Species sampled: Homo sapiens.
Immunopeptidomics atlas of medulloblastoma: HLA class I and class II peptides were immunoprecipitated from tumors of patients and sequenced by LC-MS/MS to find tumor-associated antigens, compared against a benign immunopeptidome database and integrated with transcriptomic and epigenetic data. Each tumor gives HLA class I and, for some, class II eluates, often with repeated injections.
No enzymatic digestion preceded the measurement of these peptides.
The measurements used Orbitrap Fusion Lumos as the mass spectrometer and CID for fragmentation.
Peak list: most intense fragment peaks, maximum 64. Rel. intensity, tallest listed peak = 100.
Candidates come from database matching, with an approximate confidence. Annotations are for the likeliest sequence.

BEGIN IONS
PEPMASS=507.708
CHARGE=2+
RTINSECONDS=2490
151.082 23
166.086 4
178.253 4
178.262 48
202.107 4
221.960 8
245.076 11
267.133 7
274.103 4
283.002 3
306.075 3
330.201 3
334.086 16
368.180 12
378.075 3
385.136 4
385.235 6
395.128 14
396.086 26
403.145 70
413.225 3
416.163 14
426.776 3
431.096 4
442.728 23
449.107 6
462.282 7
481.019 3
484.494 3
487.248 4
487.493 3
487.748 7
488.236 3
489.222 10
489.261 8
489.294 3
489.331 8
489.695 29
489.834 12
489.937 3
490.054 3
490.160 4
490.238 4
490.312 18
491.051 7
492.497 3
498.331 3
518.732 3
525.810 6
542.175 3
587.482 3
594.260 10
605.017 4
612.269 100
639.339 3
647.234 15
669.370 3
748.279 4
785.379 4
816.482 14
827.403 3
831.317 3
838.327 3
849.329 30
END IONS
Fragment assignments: y1 166.086, y2 267.133, b3 274.103, y3 368.180, b4-H2O 385.136, b4 403.145, y5-H2O 594.260, y5 612.269, b6 647.234, b7 748.279, b8-H2O 831.317, y7-H2O 838.327, b8 849.329
Proposed peptide: SADEPM[+15.9949]TTF (0.99)
Mods: oxidation on M6
Monoisotopic mass: 1013.4012 Da
Explained intensity: 39%
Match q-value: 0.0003
Neutral mass: 1013.401 Da
Stretches of unproven order: S1-D3, P5-M6